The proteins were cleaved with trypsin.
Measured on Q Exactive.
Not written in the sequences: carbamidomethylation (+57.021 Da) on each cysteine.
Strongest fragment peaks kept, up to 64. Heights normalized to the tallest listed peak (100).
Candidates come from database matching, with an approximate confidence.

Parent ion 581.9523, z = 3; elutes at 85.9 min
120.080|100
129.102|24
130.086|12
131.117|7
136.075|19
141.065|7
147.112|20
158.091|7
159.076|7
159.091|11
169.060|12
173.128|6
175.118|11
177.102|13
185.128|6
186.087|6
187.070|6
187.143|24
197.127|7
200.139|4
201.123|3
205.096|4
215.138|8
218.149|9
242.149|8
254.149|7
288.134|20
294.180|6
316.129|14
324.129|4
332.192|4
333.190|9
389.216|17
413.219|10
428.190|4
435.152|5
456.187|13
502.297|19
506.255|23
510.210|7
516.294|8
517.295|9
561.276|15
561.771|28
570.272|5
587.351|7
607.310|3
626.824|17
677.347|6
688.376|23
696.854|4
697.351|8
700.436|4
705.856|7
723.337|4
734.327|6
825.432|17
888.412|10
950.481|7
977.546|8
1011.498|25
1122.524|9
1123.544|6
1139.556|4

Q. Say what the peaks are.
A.
- 147.11: y1
- 218.15: y2
- 332.19: y3
- 389.22: y4
- 502.30: y5
- 688.38: y6
- 825.43: y7
- 413.22: y7²⁺
- 1011.50: y9
- 506.26: y9²⁺
- 1139.56: y10
- 626.82: y11²⁺
- 677.35: y12²⁺
- 705.86: y13²⁺
- 187.07: b2
- 129.10: y1-H2O
- 130.09: y1-NH3
- 200.14: y2-H2O
- 201.12: y2-NH3
- 1122.52: y10-NH3
- 561.28: y10-H2O²⁺
- 561.77: y10-NH3²⁺
- 696.85: y13-H2O²⁺
- 697.35: y13-NH3²⁺
- 169.06: b2-H2O
- 316.13: b3-H2O
- 159.08: a2
- 158.09: int. QG-CO
- 177.10: int. GF-CO
- 186.09: int. QG
- 187.14: int. TL-CO
- 197.13: int. TL-H2O
- 205.10: int. GF
- 215.14: int. TL
- 242.15: int. LQ
- 324.13: int. GEH
- 510.21: int. GEHW
- 120.08: immonium F
- 159.09: immonium W

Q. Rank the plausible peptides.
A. EGFGTLQGEHWLGNAK (99%)